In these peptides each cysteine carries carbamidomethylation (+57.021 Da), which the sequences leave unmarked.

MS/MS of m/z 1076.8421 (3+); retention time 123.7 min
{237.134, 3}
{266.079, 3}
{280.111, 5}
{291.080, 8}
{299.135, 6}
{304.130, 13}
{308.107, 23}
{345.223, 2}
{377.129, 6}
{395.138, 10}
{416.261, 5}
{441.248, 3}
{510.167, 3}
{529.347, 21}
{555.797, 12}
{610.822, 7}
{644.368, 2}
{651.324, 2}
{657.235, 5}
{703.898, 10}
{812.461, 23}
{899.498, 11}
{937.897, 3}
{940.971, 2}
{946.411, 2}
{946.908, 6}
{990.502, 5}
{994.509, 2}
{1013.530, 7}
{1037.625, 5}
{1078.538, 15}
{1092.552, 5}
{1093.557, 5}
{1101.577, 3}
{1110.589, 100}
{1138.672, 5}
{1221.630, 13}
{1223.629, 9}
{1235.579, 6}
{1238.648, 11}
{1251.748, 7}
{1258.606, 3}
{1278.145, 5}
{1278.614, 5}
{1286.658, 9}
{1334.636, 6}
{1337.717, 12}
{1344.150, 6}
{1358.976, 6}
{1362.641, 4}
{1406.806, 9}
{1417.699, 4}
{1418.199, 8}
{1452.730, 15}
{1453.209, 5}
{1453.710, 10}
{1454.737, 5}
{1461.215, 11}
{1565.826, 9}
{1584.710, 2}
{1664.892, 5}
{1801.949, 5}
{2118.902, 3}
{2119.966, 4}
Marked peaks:
345.22,y3 +GLR
416.26,y4 +A
529.35,y5 +I
644.37,y6 +D
812.46,y8 +PA
899.50,y9 +S
1013.53,y10 +N
1110.59,y11 +P
555.80,y11^2
1238.65,y12 +Q
1337.72,y13 +V
1452.73,y14 +D
1565.83,y15 +L
1664.89,y16 +V
1801.95,y17 +H
994.51,y18^2 +W
1286.66,y24^2
1344.15,y25^2 +D
1417.70,y26^2 +F
1461.22,y27^2 +S
308.11,b2 +FC
395.14,b3 +S
657.24,b5 +FD
946.41,b16^2
2118.90,b18 +VQ
441.25,y9-H2O^2
1093.56,y11-NH3
1221.63,y12-NH3
610.82,y12-H2O^2
1092.55,y20-NH3^2
1278.15,y24-NH3^2
377.13,b3-H2O
937.90,b16-NH3^2
280.11,a2
237.13,internal HV
299.14,internal PNS
510.17,internal CSFD
1418.20,y26^2 iso1
Suggested sequence: FCSFDGANENVWHVLDVQPNSPADIAGLR [0.99]
PTMs: only the fixed ones
Calculated monoisotopic mass: 3227.5094 Da
Precursor mass error: -1.5 ppm
Matched intensity: 71%
Cleavages seen: 19 of 28
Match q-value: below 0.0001
Protein match: PDZ GRASP-type domain-containing protein (NEMVEDRAFT_v1g80798, A7RGG6)
Protein's organism: Nematostella vectensis
Measured neutral mass: 3227.504 Da
Order taken from the database: F1-C2, G6-V11, P22-A23, G27-R29

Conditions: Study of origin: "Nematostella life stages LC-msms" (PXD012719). The sample is from Nematostella vectensis. The protease here was trypsin. Instrument and fragmentation method: Q Exactive, HCD.